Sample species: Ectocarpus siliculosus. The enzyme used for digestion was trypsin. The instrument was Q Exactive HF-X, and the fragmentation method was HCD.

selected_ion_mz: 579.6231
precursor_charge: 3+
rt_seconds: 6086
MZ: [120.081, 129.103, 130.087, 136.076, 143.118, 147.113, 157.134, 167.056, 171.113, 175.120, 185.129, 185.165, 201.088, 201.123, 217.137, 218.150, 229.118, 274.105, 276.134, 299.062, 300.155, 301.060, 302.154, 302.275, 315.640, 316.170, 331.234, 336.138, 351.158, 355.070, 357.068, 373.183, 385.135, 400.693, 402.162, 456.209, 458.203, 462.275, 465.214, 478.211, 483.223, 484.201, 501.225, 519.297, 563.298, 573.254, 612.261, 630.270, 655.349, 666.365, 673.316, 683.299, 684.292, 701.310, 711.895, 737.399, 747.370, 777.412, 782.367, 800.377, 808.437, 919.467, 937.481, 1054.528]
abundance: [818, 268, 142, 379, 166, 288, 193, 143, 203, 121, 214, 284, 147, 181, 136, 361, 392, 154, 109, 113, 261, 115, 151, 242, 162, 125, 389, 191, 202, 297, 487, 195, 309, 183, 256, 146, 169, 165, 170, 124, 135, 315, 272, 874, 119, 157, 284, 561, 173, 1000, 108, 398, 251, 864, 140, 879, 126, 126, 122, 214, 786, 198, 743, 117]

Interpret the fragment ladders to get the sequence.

The uncharged mass of the precursor at m/z 579.6231 (3+) is 1735.847 Da.

Start at 19.018 (water plus a proton) and follow the y series from the C-terminus:
y1 147.113: +128.095 = K
y2 218.150: +71.037 = A
y3 331.234: +113.084 = L/I
y4 462.275: +131.041 = M
y5 519.297: +57.022 = G
y6 666.365: +147.068 = F
y7 737.399: +71.034 = A
y8 808.437: +71.038 = A
y9 937.481: +129.044 = E
Between the last y ion and the whole peptide (MH+): 799.37 = an open gap

b ions read from the N-terminal end; the starting point is a proton (1.007):
b? 402.162: +401.155 = an open gap
b? 501.225: +99.063 = V
b? 630.270: +129.045 = E
b? 701.310: +71.040 = A
b? 800.377: +99.067 = V

Putting the steps together: (401.155 Da)VEAVEAAFGMLAK. This is not a full sequence. I and L are not distinguished.

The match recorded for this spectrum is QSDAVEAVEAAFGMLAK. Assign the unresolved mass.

401.155: QSDA, 401.155 by calculation
Calculated mass 1735.845 Da; observed 1735.847 Da.

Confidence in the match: almost certain, 99%
Peaks accounted for: 147.113 -> y1, 218.150 -> y2, 331.234 -> y3, 462.275 -> y4, 519.297 -> y5, 666.365 -> y6, 737.399 -> y7, 808.437 -> y8, 937.481 -> y9, 402.162 -> b4, 501.225 -> b5, 630.270 -> b6, 701.310 -> b7, 800.377 -> b8, 129.103 -> y1-H2O, 130.087 -> y1-NH3, 201.123 -> y2-NH3, 919.467 -> y9-H2O, 385.135 -> b4-NH3, 483.223 -> b5-H2O, 484.201 -> b5-NH3, 612.261 -> b6-H2O, 683.299 -> b7-H2O, 684.292 -> b7-NH3, 782.367 -> b8-H2O, 673.316 -> a7, 143.118 -> internal AV-CO, 157.134 -> internal LA-CO, 171.113 -> internal AV, 185.129 -> internal LA, 201.088 -> internal EA, 229.118 -> internal VE, 274.105 -> internal SDA, 276.134 -> internal AFG, 300.155 -> internal AVE, 302.154 -> internal GML, 316.170 -> internal MLA, 336.138 -> internal FGM, 120.081 -> imm F